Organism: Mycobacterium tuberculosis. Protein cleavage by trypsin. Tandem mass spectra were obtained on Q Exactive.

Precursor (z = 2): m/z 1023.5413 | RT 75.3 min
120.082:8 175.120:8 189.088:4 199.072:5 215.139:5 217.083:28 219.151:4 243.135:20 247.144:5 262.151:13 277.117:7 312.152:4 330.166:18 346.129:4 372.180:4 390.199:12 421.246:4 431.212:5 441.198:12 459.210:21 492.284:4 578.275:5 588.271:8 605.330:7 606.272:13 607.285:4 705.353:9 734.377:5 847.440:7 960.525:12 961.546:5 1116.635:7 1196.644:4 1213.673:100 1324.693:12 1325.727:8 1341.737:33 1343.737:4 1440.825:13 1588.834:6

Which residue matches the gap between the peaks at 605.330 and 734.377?
That is a gap of 129.047, so it matches glutamate (E) (residue mass 129.043).

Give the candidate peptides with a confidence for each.
- SELEFVQPGVLLETLESR	0.99

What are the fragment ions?
imm F = 120.082; y1 = 175.120; a2 = 189.088; b2-18 = 199.072; int TL = 215.139; b2 = 217.083; int FV-28 = 219.151; int EL = 243.135; int FV = 247.144; y2 = 262.151; int EF = 277.117; b3-18 = 312.152; b3 = 330.166; int ELE = 372.180; a4 = 431.212; b4-18 = 441.198; b4 = 459.210; b5-18 = 588.271; y5 = 605.330; b5 = 606.272; b6 = 705.353; y6 = 734.377; y7 = 847.440; y8 = 960.525; y10 = 1116.635; y11-17 = 1196.644; y11 = 1213.673; y12-17 = 1324.693; y12 = 1341.737; y13 = 1440.825

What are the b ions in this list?
b2, b3, b4, b5 and b6.

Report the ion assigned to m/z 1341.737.
Ion y12 is the peak at m/z 1341.737: the last 12 residues (QPGVLLETLESR), charge 1+.

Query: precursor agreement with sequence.
The error is 0.0 ppm, given a calculated m/z of 1023.5413.